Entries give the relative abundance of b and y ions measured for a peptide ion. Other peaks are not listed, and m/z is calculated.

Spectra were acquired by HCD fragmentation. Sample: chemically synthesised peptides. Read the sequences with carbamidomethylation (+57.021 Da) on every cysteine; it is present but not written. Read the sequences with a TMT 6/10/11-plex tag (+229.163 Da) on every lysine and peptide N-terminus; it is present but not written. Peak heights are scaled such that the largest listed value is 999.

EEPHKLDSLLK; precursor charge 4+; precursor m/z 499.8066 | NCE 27
m/z 245.184, Int. 40 <y2^2+>;
m/z 359.213, Int. 30 <b1>;
m/z 360.547, Int. 340 <b5^3+>;
m/z 361.687, Int. 150 <b4^2+>;
m/z 376.276, Int. 370 <y1>;
m/z 398.241, Int. 200 <b6^3+>;
m/z 436.583, Int. 789 <b7^3+>;
m/z 465.594, Int. 420 <b8^3+>;
m/z 471.306, Int. 30 <y8^3+>;
m/z 488.255, Int. 589 <b2>;
m/z 489.360, Int. 480 <y2>;
m/z 503.289, Int. 310 <b9^3+>;
m/z 503.657, Int. 999 <y9^3+>;
m/z 540.316, Int. 40 <b5^2+>;
m/z 540.984, Int. 120 <b10^3+>;
m/z 585.308, Int. 30 <b3>;
m/z 602.444, Int. 70 <y3>;
m/z 637.926, Int. 140 <y7^2+>;
m/z 654.372, Int. 40 <b7^2+>;
m/z 689.476, Int. 160 <y4>;
m/z 697.888, Int. 40 <b8^2+>;
m/z 706.456, Int. 10 <y8^2+>;
m/z 754.430, Int. 40 <b9^2+>;
m/z 804.503, Int. 80 <y5>;
m/z 917.587, Int. 50 <y6>

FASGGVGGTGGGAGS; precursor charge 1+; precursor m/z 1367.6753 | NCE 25
m/z 377.239, Int. 190 <b1>;
m/z 405.173, Int. 20 <y6>;
m/z 448.276, Int. 270 <b2>;
m/z 506.221, Int. 40 <y7>;
m/z 535.308, Int. 270 <b3>;
m/z 563.242, Int. 40 <y8>;
m/z 592.329, Int. 170 <b4>;
m/z 620.263, Int. 110 <y9>;
m/z 649.351, Int. 230 <b5>;
m/z 719.332, Int. 40 <y10>;
m/z 748.419, Int. 999 <b6>;
m/z 776.353, Int. 70 <y11>;
m/z 805.441, Int. 340 <b7>;
m/z 833.375, Int. 120 <y12>;
m/z 862.462, Int. 240 <b8>;
m/z 920.407, Int. 130 <y13>;
m/z 963.510, Int. 380 <b9>;
m/z 991.444, Int. 150 <y14>;
m/z 1020.531, Int. 180 <b10>;
m/z 1077.553, Int. 210 <b11>;
m/z 1134.574, Int. 170 <b12>;
m/z 1205.611, Int. 450 <b13>;
m/z 1262.633, Int. 290 <b14>

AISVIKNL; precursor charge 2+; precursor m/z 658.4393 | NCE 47
m/z 132.102, Int. 20 <y1>;
m/z 301.207, Int. 999 <b1>;
m/z 408.281, Int. 20 <y5^2+>;
m/z 414.291, Int. 450 <b2>;
m/z 501.323, Int. 859 <b3>;
m/z 535.871, Int. 30 <b6^2+>;
m/z 600.392, Int. 460 <b4>;
m/z 603.403, Int. 240 <y3>;
m/z 713.476, Int. 160 <b5>;
m/z 716.487, Int. 100 <y4>;
m/z 815.555, Int. 50 <y5>;
m/z 902.587, Int. 70 <y6>;
m/z 1015.671, Int. 20 <y7>